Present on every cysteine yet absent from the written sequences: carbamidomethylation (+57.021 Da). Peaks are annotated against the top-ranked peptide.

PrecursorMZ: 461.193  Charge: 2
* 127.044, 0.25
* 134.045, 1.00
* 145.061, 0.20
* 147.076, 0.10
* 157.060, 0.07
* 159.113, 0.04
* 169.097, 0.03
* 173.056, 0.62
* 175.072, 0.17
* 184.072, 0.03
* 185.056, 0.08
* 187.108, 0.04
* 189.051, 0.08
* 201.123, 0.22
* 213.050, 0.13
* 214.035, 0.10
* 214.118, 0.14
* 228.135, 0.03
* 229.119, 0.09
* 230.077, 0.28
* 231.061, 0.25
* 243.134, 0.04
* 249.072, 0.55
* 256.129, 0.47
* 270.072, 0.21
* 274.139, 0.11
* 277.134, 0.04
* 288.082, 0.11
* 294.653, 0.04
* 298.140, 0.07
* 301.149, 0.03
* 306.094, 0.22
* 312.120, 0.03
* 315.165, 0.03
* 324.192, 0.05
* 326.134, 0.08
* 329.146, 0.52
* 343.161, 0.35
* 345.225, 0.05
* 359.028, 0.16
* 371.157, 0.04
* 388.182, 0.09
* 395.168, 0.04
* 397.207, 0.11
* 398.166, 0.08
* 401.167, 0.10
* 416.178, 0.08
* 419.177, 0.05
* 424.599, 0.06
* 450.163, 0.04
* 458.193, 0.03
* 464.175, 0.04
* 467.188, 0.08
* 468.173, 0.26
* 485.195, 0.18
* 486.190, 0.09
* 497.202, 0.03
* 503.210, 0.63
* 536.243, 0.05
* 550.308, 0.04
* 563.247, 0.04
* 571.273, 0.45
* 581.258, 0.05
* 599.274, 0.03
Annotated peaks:
134.05: y1+
249.07: y2+
306.09: y3+
419.18: y4+
175.07: b2+
274.14: b3+
388.18: b4+
503.21: b5+
231.06: y2-H2O+
288.08: y3-H2O+
401.17: y4-H2O+
157.06: b2-H2O+
256.13: b3-H2O+
371.16: b4-NH3+
485.20: b5-H2O+
599.27: b6-NH3+
147.08: a2+
145.06: internal-GD-CO
159.11: internal-SV-CO
169.10: internal-SV-H2O
173.06: internal-GD
187.11: internal-SV
201.12: internal-DI-CO
214.12: internal-VN
229.12: internal-DI
230.08: internal-ND
301.15: internal-SVN
329.15: internal-VND
343.16: internal-NDI
416.18: internal-SVND
Peptide: SSVNDIGDD
Estimated confidence: high
Next best: none
PTMs: none | Formula: C35H56N10O19 | Matched intensity: 69% | Bond coverage: 7 of 8 | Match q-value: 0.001 | From protein: Avidin (AVD, P02701) | Residues: 125-133 | Measured neutral mass: 920.371 Da

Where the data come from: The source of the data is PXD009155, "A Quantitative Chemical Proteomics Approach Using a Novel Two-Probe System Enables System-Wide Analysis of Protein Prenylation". Species in the dataset: Homo sapiens and Mus musculus. Proteins were digested with trypsin. The experiment used Q Exactive as its mass spectrometer.